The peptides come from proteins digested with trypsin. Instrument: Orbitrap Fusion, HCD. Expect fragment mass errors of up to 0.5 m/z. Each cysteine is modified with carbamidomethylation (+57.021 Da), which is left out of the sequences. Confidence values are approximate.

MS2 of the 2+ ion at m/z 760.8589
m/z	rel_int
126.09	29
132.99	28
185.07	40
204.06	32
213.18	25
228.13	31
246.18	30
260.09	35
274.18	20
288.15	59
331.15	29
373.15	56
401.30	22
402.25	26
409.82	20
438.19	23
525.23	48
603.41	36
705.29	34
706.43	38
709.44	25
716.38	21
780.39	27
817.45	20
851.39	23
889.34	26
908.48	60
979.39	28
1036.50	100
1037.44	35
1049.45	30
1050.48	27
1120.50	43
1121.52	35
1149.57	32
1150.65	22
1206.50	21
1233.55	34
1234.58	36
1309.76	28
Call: TWLACALGNQACR
Est. probability: 0.99
Elemental formula: C63H101N21O19S2; Monoisotopic mass: 1519.7024 Da; Share of listed intensity explained: 33%; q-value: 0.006; Observed mass: 1519.703 Da; Order not fixed by the main ion series: T1-W2, G8-R13
Assigned peaks:
260.09	a2
288.15	b2
373.15	a3
401.30	b3
409.82	y7(2+)
525.23	y9(2+)
705.29	y6
889.34	y8
1049.45	y9
1120.50	y10
1121.52	y10 isotope
1233.55	y11